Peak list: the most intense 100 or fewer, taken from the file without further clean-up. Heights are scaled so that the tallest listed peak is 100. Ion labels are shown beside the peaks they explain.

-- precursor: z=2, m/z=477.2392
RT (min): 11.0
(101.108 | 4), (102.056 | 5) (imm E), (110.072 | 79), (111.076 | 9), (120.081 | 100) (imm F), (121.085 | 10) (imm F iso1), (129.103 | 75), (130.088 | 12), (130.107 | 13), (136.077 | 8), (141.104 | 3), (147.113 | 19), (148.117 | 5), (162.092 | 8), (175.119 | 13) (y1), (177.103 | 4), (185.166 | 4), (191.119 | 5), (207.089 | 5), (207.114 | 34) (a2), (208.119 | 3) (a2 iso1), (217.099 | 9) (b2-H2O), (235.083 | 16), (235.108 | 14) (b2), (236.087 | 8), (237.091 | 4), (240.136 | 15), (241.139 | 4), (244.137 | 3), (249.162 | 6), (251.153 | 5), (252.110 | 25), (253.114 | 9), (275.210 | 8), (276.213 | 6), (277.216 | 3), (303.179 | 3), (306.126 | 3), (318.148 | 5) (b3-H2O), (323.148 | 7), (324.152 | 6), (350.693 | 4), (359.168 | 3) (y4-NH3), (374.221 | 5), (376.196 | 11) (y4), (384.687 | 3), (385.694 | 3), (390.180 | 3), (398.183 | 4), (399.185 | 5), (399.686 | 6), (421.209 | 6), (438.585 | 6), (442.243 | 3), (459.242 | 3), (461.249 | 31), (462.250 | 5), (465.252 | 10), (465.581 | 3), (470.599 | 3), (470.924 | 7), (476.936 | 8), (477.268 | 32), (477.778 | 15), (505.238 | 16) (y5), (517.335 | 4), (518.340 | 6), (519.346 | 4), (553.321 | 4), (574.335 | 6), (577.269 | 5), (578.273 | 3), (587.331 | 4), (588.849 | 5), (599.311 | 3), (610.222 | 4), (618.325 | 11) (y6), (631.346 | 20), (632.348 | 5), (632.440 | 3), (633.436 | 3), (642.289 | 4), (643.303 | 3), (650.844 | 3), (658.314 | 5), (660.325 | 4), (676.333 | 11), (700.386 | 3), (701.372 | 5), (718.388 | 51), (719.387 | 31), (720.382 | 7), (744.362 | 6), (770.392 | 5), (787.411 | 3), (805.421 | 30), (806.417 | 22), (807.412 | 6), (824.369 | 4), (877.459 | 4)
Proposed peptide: FSTLEGGSR
Posterior probability: 0.98
Modified residues: none
Formula: C40H64N12O15
Monoisotopic mass: 952.4614 Da
Precursor mass error: +2.6 ppm
Precursor neutral mass: 952.464 Da
Likely co-fragmented peptide: FSSGLSAQR/2 at m/z 476.75, with 303.18 (y2) | 461.25 (y4) | 574.34 (y5) | 718.39 (y7) | 805.42 (y8)

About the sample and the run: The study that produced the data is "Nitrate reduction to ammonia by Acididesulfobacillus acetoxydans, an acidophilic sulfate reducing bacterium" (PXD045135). This one is from Acididesulfobacillus acetoxydans. Proteins were proteolysed with trypsin. The peptide ions were fragmented by HCD; the mass spectrometer was Orbitrap Exploris 480.